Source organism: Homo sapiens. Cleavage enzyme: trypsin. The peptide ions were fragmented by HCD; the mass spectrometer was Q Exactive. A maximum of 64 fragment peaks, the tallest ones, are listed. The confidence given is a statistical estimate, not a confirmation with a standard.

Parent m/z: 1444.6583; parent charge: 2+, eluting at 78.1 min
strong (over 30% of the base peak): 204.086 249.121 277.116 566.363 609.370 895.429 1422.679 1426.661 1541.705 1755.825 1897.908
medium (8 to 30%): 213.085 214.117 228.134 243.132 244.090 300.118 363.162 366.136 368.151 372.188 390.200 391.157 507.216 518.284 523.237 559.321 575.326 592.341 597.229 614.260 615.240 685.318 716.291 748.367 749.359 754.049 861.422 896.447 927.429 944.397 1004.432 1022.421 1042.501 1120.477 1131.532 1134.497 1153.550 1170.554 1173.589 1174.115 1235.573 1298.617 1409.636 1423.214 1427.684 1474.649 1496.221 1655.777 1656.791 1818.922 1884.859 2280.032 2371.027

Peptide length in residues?
It has 23 residues.

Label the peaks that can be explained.
249.12 a2, 277.12 b2, 300.12 int. PDS, 372.19 b3-H2O, 390.20 b3, 518.28 y4, 615.24 int. PDSWE, 748.37 y6, 895.43 y7, 1004.43 b8, 1042.50 y8, 1153.55 y9-NH3, 1170.55 y9, 1298.62 y10, 1409.64 y11-NH3, 1426.66 y11, 1541.71 y12, 1755.83 y14, 1884.86 y15, 2371.03 b19

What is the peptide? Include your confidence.
EFLEPDSWETLDQQQFFTEEELK (99%)

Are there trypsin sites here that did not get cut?
The peptide contains none.

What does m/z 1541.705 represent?
m/z 1541.705 is labelled y12, which refers to the last 12 residues (DQQQFFTEEELK), charge 1+.

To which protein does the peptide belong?
Nucleobindin-2 (NUCB2, P80303), residues 326 to 348.

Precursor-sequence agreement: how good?
m/z (calc) = 1444.6611; error = -1.9 ppm.